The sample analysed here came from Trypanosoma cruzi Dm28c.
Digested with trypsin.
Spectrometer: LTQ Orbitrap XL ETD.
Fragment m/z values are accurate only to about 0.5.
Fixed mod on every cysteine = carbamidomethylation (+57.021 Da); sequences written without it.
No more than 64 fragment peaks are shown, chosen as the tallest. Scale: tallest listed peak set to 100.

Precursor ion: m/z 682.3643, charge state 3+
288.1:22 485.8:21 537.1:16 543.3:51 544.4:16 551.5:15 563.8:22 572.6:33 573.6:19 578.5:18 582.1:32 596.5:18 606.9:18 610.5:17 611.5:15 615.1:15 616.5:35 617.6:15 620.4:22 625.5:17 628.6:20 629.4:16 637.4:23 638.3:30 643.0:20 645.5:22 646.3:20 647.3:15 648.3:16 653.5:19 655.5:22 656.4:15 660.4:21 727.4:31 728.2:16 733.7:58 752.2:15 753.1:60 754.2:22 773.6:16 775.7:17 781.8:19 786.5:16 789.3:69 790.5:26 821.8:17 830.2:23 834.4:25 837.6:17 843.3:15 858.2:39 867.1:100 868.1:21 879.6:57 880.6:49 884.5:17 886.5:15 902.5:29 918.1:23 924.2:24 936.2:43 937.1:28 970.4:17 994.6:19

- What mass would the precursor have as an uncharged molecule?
  Multiplying (m/z − 1.00728) by 3 gives a neutral mass of 2044.071 Da.

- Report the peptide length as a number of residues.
  18 residues in total.

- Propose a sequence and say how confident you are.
  ALM(ox)APGKEESLLECLVIR
Estimated confidence: 0.98

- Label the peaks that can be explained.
  288.1 = y2; 660.4 = y5; 789.3 = y6; 902.5 = y7; 616.5 = y10^2; 572.6 = b11^2; 830.2 = b15^2; 879.6 = b16^2; 936.2 = b17^2; 884.5 = y7-H2O; 773.6 = y13^2 or b14^2